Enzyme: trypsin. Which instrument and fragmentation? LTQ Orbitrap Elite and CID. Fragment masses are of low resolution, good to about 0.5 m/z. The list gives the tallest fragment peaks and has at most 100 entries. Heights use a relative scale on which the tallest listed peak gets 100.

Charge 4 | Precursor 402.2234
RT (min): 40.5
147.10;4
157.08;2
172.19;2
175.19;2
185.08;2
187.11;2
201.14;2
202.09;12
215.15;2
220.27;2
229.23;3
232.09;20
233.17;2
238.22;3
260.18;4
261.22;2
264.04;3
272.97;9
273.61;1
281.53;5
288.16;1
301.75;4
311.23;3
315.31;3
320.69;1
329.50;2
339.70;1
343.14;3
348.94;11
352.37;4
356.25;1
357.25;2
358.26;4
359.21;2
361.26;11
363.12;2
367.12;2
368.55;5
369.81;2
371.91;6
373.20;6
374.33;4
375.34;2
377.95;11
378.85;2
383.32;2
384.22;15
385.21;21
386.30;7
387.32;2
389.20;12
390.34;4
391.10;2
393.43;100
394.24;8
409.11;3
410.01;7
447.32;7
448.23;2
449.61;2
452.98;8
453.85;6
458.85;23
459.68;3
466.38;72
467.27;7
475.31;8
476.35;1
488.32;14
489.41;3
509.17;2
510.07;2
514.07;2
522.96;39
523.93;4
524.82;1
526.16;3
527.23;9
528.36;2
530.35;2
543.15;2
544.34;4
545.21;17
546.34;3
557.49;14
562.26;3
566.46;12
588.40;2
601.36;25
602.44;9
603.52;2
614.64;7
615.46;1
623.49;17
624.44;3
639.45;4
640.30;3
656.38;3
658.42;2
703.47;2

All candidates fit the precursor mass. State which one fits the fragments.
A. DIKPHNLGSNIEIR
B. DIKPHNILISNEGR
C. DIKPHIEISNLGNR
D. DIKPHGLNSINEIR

Candidate B. Matching the b and y ions to the spectrum gives 12 for A, 23 for B, 9 for C and 8 for D.

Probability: 0.99
Marked peaks: 466.38 -> b8^2+, 522.96 -> b9^2+, 385.21 -> y10^3+, 232.09 -> y2, 545.21 -> y5-17, 623.49 -> b11^2+, 557.49 -> b10-18^2+, 566.46 -> b10^2+, 361.26 -> y3, 475.31 -> y4, 229.23 -> b2, 562.26 -> y5, 546.34 -> y5-17 iso1, 357.25 -> b3, 476.35 -> y4 iso1